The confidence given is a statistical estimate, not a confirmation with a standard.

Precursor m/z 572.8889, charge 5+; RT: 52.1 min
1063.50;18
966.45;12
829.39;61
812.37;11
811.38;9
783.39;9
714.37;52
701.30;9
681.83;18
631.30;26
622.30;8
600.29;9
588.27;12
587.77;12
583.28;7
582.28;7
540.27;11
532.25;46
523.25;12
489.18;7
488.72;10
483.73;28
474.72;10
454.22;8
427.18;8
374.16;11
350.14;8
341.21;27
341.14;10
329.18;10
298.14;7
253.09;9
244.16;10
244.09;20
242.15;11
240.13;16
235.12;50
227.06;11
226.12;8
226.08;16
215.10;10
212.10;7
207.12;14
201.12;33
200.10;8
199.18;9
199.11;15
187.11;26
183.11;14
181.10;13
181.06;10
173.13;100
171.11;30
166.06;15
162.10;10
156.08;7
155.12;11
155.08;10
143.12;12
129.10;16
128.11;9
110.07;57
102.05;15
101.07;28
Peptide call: SLQATGLEVGSIQDVTPTPHN(+0.98)GC(+57.02)RPPK (prob. 0.90)
Monoisotopic mass: 2859.4185 Da | Backbone bonds with an ion: 10 of 26 | Order not fixed by the main ion series: S1-L2, A4-V15, P17-T18, G22-R24, P26-K27
Ions assigned: 101.07: imm Q, 102.05: imm E, 110.07: imm H, 129.10: y1-18, 171.11: y3^2+, 173.13: a2, 181.10: internal-TP-18, 183.11: b2-18, 187.11: internal-DV-28, 199.11: internal-TP, 200.10: internal-QA, 201.12: b2, 207.12: internal-PH-28, 215.10: internal-DV, 235.12: internal-PH, 242.15: internal-LQ, 244.09: internal-QD, 244.16: y2, 253.09: internal-HN(+0.98), 329.18: b3, 341.21: y3, 350.14: internal-PHN(+0.98), 374.16: internal-GC(+57.02)R, 483.73: y8^2+, 489.18: internal-N(+0.98)GC(+57.02)R, 532.25: y9^2+, 540.27: b6-18, 622.30: y11-18^2+, 631.30: y11^2+, 681.83: y12^2+, 714.37: y6, 829.39: y7, 966.45: y8, 1063.50: y9

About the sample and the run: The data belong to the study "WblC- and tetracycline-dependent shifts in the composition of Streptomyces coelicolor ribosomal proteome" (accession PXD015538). The sample was sourced from Streptomyces coelicolor A3(2). Conditions of this sample: strain: A3(2); material: 70S ribosome fraction; genotype: wild type; treatment: untreated. The enzyme used for digestion was trypsin. Fragment spectra were generated by HCD and measured on Q Exactive.